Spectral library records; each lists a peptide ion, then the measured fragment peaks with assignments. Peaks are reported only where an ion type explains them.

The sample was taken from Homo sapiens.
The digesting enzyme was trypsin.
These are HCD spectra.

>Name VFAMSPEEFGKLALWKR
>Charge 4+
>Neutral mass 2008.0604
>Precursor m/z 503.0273
mz	Intensity	annotation
120.082	1000	immonium F
219.151	716	a2
737.922	364	y12^2 isotope
737.419	345	y12^2
780.936	332	y13^2
673.420	311	y5
492.285	271	y12^3 isotope
491.950	252	y12^3
175.092	246	int AM-CO
247.146	238	b2
175.121	222	y1
489.298	210	y3
971.622	196	y8
786.509	186	y6
602.383	179	y4
688.894	155	y11^2
624.374	147	y10^2
203.087	145	int AM
191.120	144	int FA-CO
356.148	126	int PEE
1118.693	125	y9
227.105	111	int PE
846.955	99	y14^2 isotope
560.351	91	y9^2 isotope
199.109	86	int PE-CO
615.867	86	y10-H2O^2 isotope
679.891	82	y11-H2O^2
615.367	76	y10-H2O^2
219.115	74	int FA
559.849	70	y9^2
846.460	65	y14^2
185.094	63	int SP
303.216	63	y2
318.183	62	b3
296.127	58	int SPE-H2O
1248.743	55	y10 isotope
219.082	54	int MS
1247.741	53	y10
186.125	53	int GK
486.317	52	y8^2
290.119	51	int AMS
520.961	50	y13^3
157.099	49	int SP-CO
191.087	28	int MS-CO
443.182	27	int SPEE
314.137	26	int SPE
914.610	23	y7
837.953	22	y14-NH3^2
Conf.: firm, 99%

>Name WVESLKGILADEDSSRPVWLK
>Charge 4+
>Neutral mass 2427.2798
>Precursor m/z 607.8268
mz	Intensity	annotation
86.096	1000	immonium L/I
159.091	465	immonium W
129.101	437	y1-H2O
258.158	356	a2
147.112	205	y1
72.081	176	immonium V
84.081	162	immonium K-NH3
701.847	135	y12^2
102.055	124	immonium E
758.388	123	y13^2
715.046	119	y19^3
843.441	115	y15^2
130.085	105	y1-NH3
260.195	87	y2
748.070	84	y20^3
666.328	78	y11^2
70.065	78	immonium P
603.817	74	prec-NH3^4 isotope
286.154	68	b2
143.117	61	int GI-CO
486.781	58	y8^2
84.044	54	immonium E-H2O
604.068	50	prec-NH3^4 2nd isotope
603.567	48	prec-NH3^4
201.122	44	int SL
672.033	41	y18^3
242.185	40	y2-H2O
761.395	39	b20^3
185.127	37	int LA
173.127	37	int SL-CO
171.112	36	int GI
229.115	32	int VE
157.133	31	int LA-CO
446.273	30	y3
316.147	30	int VES
907.484	26	y16^2
Conf.: firm, 99%

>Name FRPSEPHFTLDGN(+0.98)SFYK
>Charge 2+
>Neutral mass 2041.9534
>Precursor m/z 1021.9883
mz	Intensity	annotation
544.277	1000	y4
716.325	718	y6
1327.643	640	b11
1499.691	605	b13
1012.981	572	prec-H2O^2
617.304	504	b5
304.177	286	b2
310.176	284	y2
287.150	266	b2-NH3
948.934	243	b16^2
867.399	209	b15^2
851.417	205	b7
1426.669	198	y12
998.483	188	b8
831.350	182	y7
1045.478	164	y9
235.121	157	int PH
794.365	154	b14^2 isotope
457.243	152	y3
136.076	145	immonium Y
129.102	130	y1-H2O
793.865	130	b14^2
858.385	126	b15-H2O^2
1212.623	126	b10
1739.793	124	y15
147.113	120	y1
750.347	116	b13^2
659.299	113	y5
944.436	90	y8
1384.672	84	b12
784.862	76	b14-H2O^2
1099.528	73	b9
Conf.: firm, 99%